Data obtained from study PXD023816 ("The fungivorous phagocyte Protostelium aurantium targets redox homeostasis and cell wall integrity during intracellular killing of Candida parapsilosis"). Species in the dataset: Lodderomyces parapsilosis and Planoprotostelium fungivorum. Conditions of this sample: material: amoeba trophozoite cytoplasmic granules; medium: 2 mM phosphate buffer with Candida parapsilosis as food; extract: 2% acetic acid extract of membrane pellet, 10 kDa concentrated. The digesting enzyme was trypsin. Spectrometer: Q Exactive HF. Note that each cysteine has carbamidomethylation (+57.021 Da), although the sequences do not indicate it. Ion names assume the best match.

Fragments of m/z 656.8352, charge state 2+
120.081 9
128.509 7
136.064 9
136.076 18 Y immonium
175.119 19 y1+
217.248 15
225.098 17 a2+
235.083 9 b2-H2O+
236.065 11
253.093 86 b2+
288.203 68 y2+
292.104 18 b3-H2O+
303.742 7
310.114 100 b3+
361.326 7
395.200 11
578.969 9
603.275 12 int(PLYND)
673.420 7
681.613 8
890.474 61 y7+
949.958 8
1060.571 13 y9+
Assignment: DHGLPLYNDIR
Est. probability: 99%
Modifications: none
Formula: C58H89N17O18
Intensity explained: 79%
Bonds covered: 5 of 10
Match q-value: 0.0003
Species: Planoprotostelium fungivorum
Order not fixed by the main ion series: D1-H2, P5-D9